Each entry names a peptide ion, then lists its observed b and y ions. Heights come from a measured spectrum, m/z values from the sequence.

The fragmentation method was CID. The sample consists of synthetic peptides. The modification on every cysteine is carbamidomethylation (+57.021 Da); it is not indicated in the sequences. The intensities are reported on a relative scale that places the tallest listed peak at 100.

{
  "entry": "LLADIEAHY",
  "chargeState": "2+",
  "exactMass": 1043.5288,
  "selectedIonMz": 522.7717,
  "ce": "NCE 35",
  "peakList": {"182.081": [1, "y1"], "227.175": [33, "b2"], "298.213": [5, "b3"], "316.656": [1, "y5^2+"], "319.140": [5, "y2"], "390.177": [5, "y3"], "409.688": [2, "y7^2+"], "413.239": [9, "b4"], "432.235": [3, "b8^2+"], "466.230": [1, "y8^2+"], "632.304": [9, "y5"], "655.366": [3, "b6"], "726.403": [1, "b7"], "747.331": [18, "y6"], "818.368": [100, "y7"], "863.462": [3, "b8"], "931.452": [3, "y8"]}
}

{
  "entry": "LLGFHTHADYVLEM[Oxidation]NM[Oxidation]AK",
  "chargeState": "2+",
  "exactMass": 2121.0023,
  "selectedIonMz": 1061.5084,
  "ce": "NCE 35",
  "peakList": {"365.185": [5, "y3"], "431.265": [1, "b4"], "479.228": [9, "y4"], "568.324": [20, "b5"], "578.283": [3, "b10^2+"], "623.278": [6, "y10^2+"], "626.264": [26, "y5"], "669.372": [34, "b6"], "684.359": [1, "b12^2+"], "727.326": [5, "y12^2+"], "748.880": [5, "b13^2+"], "755.306": [17, "y6"], "777.850": [1, "y13^2+"], "806.431": [26, "b7"], "822.398": [6, "b14^2+"], "846.379": [23, "y14^2+"], "868.390": [35, "y7"], "877.468": [32, "b8"], "879.419": [14, "b15^2+"], "919.914": [22, "y15^2+"], "948.424": [43, "y16^2+"], "952.937": [31, "b16^2+"], "967.459": [20, "y8"], "992.495": [100, "b9"], "1004.966": [15, "y17^2+"], "1130.522": [78, "y9"], "1155.558": [32, "b10"], "1245.549": [31, "y10"], "1254.627": [72, "b11"], "1316.586": [42, "y11"], "1367.711": [51, "b12"], "1453.645": [38, "y12"], "1496.753": [41, "b13"], "1554.693": [36, "y13"], "1643.789": [5, "b14"], "1691.752": [5, "y14"], "1757.832": [6, "b15"], "1895.841": [1, "y16"], "1904.867": [1, "b16"]}
}

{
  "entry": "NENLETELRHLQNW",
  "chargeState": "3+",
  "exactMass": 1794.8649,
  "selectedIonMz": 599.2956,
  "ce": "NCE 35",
  "peakList": {"205.097": [2, "y1"], "244.093": [10, "b2"], "319.140": [3, "y2"], "349.174": [1, "y5^2+"], "358.136": [2, "b3"], "427.225": [1, "y6^2+"], "447.199": [1, "y3"], "471.220": [3, "b4"], "483.767": [3, "y7^2+"], "548.288": [3, "y8^2+"], "550.273": [1, "b9^2+"], "560.283": [2, "y4"], "598.812": [1, "y9^2+"], "600.262": [1, "b5"], "618.802": [1, "b10^2+"], "663.333": [16, "y10^2+"], "675.344": [3, "b11^2+"], "697.342": [1, "y5"], "701.310": [1, "b6"], "719.875": [21, "y11^2+"], "739.373": [10, "b12^2+"], "776.897": [100, "y12^2+"], "796.395": [14, "b13^2+"], "830.353": [1, "b7"], "841.418": [11, "y13^2+"], "853.443": [1, "y6"], "943.437": [1, "b8"], "966.527": [1, "y7"], "1095.569": [1, "y8"], "1099.538": [1, "b9"], "1196.617": [1, "y9"], "1236.597": [1, "b10"], "1325.660": [1, "y10"]}
}

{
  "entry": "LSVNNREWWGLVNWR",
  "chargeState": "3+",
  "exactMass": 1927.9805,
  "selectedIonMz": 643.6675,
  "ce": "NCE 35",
  "peakList": {"181.103": [1, "y2^2+"], "201.123": [2, "b2"], "238.124": [1, "y3^2+"], "287.658": [1, "y4^2+"], "300.192": [1, "b3"], "344.200": [2, "y5^2+"], "361.198": [6, "y2"], "372.711": [3, "y6^2+"], "407.214": [3, "b7^2+"], "414.235": [1, "b4"], "465.751": [19, "y7^2+"], "475.241": [33, "y3"], "500.254": [14, "b8^2+"], "528.278": [7, "b5"], "558.791": [7, "y8^2+"], "574.310": [59, "y4"], "593.294": [47, "b9^2+"], "621.804": [31, "b10^2+"], "623.312": [6, "y9^2+"], "678.346": [38, "b11^2+"], "684.379": [2, "b6"], "687.394": [24, "y5"], "701.362": [5, "y10^2+"], "727.881": [26, "b12^2+"], "744.415": [100, "y6"], "758.384": [13, "y11^2+"], "784.902": [10, "b13^2+"], "813.421": [6, "b7"], "815.405": [54, "y12^2+"], "864.940": [67, "y13^2+"], "877.942": [3, "b14^2+"], "908.456": [34, "y14^2+"], "930.494": [24, "y7"], "999.501": [17, "b8"], "1116.574": [1, "y8"], "1185.580": [3, "b9"], "1242.601": [3, "b10"], "1245.616": [1, "y9"], "1355.686": [1, "b11"], "1454.754": [1, "b12"]}
}

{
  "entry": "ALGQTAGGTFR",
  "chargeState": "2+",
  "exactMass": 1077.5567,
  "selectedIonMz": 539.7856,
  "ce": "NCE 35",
  "peakList": {"175.119": [7, "y1"], "185.128": [22, "b2"], "242.150": [5, "b3"], "269.143": [1, "y5^2+"], "322.187": [13, "y2"], "355.185": [1, "y7^2+"], "370.208": [24, "b4"], "419.214": [8, "y8^2+"], "423.235": [7, "y3"], "447.725": [31, "y9^2+"], "471.256": [23, "b5"], "480.257": [23, "y4"], "504.267": [14, "y10^2+"], "537.278": [2, "y5"], "599.315": [6, "b7"], "608.315": [71, "y6"], "656.336": [3, "b8"], "709.363": [100, "y7"], "757.384": [4, "b9"], "837.421": [8, "y8"], "894.443": [78, "y9"], "904.452": [4, "b10"], "1007.527": [1, "y10"]}
}

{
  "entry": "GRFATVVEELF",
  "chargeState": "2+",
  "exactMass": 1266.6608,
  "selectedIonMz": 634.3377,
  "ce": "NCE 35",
  "peakList": {"214.130": [1, "b2"], "267.145": [1, "b5^2+"], "279.170": [6, "y2"], "361.198": [1, "b3"], "366.214": [1, "b7^2+"], "408.213": [3, "y3"], "430.735": [1, "b8^2+"], "432.235": [2, "b4"], "495.256": [23, "b9^2+"], "533.283": [5, "b5"], "551.798": [100, "b10^2+"], "605.827": [3, "y10^2+"], "731.420": [16, "b7"], "735.392": [1, "y6"], "836.440": [1, "y7"], "860.462": [7, "b8"], "907.477": [1, "y8"], "989.505": [22, "b9"], "1054.546": [1, "y9"], "1102.589": [8, "b10"], "1210.647": [1, "y10"]}
}

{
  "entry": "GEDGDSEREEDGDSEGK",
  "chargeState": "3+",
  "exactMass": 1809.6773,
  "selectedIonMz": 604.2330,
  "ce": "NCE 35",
  "peakList": {"187.071": [4, "b2"], "204.134": [1, "y2"], "268.122": [1, "y5^2+"], "302.098": [3, "b3"], "333.177": [1, "y3"], "354.146": [1, "y7^2+"], "359.120": [1, "b4"], "418.667": [1, "y8^2+"], "420.209": [2, "y4"], "423.665": [1, "b8^2+"], "474.147": [2, "b5"], "483.188": [1, "y9^2+"], "488.186": [1, "b9^2+"], "535.236": [1, "y5"], "552.707": [6, "b10^2+"], "561.179": [3, "b6"], "561.239": [3, "y10^2+"], "592.257": [11, "y6"], "610.221": [1, "b11^2+"], "625.760": [3, "y11^2+"], "638.732": [1, "b12^2+"], "669.276": [9, "y12^2+"], "690.221": [1, "b7"], "696.245": [1, "b13^2+"], "707.284": [7, "y7"], "726.790": [6, "y13^2+"], "739.761": [1, "b14^2+"], "755.300": [21, "y14^2+"], "804.282": [10, "b15^2+"], "812.814": [100, "y15^2+"], "832.793": [1, "b16^2+"], "836.327": [1, "y8"], "846.322": [1, "b8"], "877.335": [1, "y16^2+"], "965.369": [1, "y9"], "975.365": [1, "b9"], "1104.408": [1, "b10"], "1121.471": [1, "y10"], "1219.435": [1, "b11"], "1276.456": [1, "b12"], "1337.545": [1, "y12"], "1478.515": [1, "b14"]}
}

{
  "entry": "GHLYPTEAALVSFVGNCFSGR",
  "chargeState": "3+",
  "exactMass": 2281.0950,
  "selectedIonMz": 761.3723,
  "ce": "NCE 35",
  "peakList": {"232.140": [8, "y2"], "236.121": [1, "b4^2+"], "308.172": [1, "b3"], "319.172": [11, "y3"], "335.171": [1, "b6^2+"], "370.661": [1, "y6^2+"], "399.172": [3, "y7^2+"], "435.211": [1, "b8^2+"], "448.706": [2, "y8^2+"], "466.241": [17, "y4"], "470.730": [4, "b9^2+"], "471.235": [5, "b4"], "522.240": [4, "y9^2+"], "527.272": [12, "b10^2+"], "565.756": [4, "y10^2+"], "568.288": [2, "b5"], "576.806": [24, "b11^2+"], "620.322": [16, "b12^2+"], "626.271": [20, "y5"], "671.832": [2, "y12^2+"], "693.856": [27, "b13^2+"], "740.314": [31, "y6"], "743.390": [100, "b14^2+"], "771.901": [5, "b15^2+"], "797.336": [83, "y7"], "798.378": [37, "b7"], "807.391": [1, "y15^2+"], "828.923": [15, "b16^2+"], "869.415": [1, "b8"], "896.404": [34, "y8"], "940.452": [6, "b9"], "987.973": [1, "y18^2+"], "1043.473": [9, "y9"], "1044.515": [8, "y19^2+"], "1053.536": [6, "b10"], "1054.499": [7, "b20^2+"], "1113.044": [2, "y20^2+"], "1130.505": [13, "y10"], "1152.605": [5, "b11"], "1229.573": [2, "y11"], "1239.637": [2, "b12"], "1342.657": [1, "y12"], "1386.705": [2, "b13"], "1413.694": [1, "y13"], "1485.774": [1, "b14"], "1542.795": [1, "b15"]}
}